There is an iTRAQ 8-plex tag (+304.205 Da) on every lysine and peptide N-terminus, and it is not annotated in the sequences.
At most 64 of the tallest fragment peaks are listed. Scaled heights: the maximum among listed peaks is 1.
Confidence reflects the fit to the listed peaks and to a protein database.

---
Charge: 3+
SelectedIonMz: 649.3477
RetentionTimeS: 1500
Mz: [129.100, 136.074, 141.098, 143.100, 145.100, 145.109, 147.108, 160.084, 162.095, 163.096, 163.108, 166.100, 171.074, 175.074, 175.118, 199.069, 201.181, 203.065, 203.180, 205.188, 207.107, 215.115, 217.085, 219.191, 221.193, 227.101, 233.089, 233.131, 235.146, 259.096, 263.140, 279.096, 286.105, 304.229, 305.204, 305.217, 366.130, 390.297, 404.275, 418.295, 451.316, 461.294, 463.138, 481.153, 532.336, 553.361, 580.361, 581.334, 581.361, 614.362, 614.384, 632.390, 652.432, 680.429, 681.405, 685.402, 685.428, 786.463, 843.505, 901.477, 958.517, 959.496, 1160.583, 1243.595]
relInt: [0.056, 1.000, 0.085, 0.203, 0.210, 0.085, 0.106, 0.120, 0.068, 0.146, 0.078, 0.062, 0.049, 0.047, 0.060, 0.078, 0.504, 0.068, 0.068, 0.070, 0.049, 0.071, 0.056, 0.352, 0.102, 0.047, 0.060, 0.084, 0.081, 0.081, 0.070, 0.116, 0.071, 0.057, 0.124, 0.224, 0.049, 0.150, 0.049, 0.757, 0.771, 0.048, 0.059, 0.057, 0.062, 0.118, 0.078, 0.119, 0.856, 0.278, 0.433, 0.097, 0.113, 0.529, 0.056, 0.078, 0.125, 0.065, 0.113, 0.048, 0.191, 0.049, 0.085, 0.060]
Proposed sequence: IYVYDSDTAYK
Confidence: confident
Modified residues: only the fixed ones; Error: -4.2 ppm; Explained intensity: 56%; Backbone bonds with an ion: 10 of 10; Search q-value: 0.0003; From protein: Uncharacterized protein (TEU_08650, A0A097QV97); Location: 624-634; Observed mass: 1945.021 Da; Residues whose order the peaks leave open: none
Labelled peaks: 136.07 is imm. Y, 203.07 is int DS, 235.15 is int YV-CO, 263.14 is int YV, 279.10 is int YD, 366.13 is int YDS, 390.30 is a1, 418.30 is b1, 451.32 is y1, 553.36 is a2, 581.36 is b2, 614.38 is y2, 652.43 is a3, 680.43 is b3, 685.43 is y3, 786.46 is y4, 843.51 is b4, 901.48 is y5, 958.52 is b5, 1160.58 is b7, 1243.60 is b8-H2O

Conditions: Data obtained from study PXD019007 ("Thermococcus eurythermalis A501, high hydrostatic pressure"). Taxonomy: Thermococcus eurythermalis. The sample: strain: A501; material: cells; medium: Thermococcales rich medium; genome: CP008887-CP008888. The sample was digested using trypsin. The instrument used was TripleTOF 5600.